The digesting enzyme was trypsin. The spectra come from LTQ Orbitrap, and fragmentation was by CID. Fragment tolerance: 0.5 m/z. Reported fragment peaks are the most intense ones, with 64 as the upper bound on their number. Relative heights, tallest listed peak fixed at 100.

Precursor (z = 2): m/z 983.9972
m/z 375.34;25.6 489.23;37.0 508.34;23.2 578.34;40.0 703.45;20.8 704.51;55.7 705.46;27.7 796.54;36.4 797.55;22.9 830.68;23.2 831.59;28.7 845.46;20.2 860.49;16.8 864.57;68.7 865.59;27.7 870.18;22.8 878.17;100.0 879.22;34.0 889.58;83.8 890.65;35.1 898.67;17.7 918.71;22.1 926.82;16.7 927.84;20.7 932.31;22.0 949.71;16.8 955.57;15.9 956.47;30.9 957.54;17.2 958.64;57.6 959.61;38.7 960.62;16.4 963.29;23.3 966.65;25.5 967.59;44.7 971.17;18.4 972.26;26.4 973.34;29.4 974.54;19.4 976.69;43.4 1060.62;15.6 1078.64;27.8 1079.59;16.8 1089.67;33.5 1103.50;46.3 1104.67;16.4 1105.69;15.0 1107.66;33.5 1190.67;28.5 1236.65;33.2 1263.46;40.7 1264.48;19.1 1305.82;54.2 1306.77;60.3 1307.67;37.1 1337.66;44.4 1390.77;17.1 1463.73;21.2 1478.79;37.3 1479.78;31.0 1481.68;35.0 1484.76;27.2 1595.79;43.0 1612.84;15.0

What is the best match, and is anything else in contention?
IVYIGDGGNDVC(+57.02)PVTFLK
How sure: 0.99

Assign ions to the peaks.
b4 (489.23), y4 (508.34), y6 (704.51), y6 isotope (705.46), y15^2 (796.54), y7 (864.57), y7 isotope (865.59), y16^2 (878.17), b9 (889.58), b9 isotope (890.65), y17-18^2 (918.71), y17^2 (927.84), y9-18 (1060.62), y9 (1078.64), y9 isotope (1079.59), b11 (1103.50), b11 isotope (1104.67), b12 (1263.46), b12 isotope (1264.48), y12 (1306.77), y12 isotope (1307.67), y14 (1478.79), y14 isotope (1479.78)

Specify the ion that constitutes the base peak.
The ion y16^2 accounts for m/z 878.17: the last 16 residues (YIGDGGNDVCPVTFLK), charge 2+.

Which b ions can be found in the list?
b4, b9, b11 and b12.